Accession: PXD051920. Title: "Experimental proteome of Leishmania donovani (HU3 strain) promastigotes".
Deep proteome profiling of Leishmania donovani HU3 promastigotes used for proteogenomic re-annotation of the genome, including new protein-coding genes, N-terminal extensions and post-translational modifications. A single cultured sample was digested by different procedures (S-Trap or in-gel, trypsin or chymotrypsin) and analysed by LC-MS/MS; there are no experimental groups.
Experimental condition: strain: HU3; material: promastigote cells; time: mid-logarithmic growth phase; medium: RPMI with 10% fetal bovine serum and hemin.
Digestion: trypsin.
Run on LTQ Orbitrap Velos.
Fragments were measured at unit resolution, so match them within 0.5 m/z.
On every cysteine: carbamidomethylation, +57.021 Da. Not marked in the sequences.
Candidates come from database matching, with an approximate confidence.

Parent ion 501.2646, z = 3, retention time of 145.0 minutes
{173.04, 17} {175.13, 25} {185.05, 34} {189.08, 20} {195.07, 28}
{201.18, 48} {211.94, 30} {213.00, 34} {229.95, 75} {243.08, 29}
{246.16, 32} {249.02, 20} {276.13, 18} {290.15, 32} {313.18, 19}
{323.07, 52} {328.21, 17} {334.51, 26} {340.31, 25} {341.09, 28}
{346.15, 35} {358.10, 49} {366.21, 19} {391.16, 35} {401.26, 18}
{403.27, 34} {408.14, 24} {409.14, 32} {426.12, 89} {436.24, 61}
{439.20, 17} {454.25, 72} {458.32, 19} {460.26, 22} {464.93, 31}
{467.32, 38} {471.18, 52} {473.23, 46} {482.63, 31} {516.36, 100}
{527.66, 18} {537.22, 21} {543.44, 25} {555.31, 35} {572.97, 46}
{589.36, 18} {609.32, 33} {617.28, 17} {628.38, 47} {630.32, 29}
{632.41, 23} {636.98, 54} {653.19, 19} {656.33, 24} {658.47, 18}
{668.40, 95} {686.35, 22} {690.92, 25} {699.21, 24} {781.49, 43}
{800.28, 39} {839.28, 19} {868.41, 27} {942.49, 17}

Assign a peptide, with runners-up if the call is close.
* DNQIYSIIEHAAK, firm, 99%

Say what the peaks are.
229.95 → b2
341.09 → b3-17
358.10 → b3
391.16 → y7^2+
408.14 → y4-18
426.12 → y4
471.18 → b4
516.36 → y9^2+
537.22 → y5-18
555.31 → y5
572.97 → y10^2+
617.28 → b5-17
636.98 → y11^2+
668.40 → y6
781.49 → y7
868.41 → y8

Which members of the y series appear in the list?
y4, y5, y6, y7, y8, y9, y10 and y11.

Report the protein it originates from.
phosphoglycerate mutase (2,3-diphosphoglycerate-independent) (CGC20_18760, A0A3Q8IWN1), residues 139 to 151 (shared; other genes: 1).

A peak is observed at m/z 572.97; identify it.
m/z: 572.97 | Ion: y10^2+ | Description: the last 10 residues (IYSIIEHAAK), charge 2+

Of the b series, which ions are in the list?
b2, b3 and b4.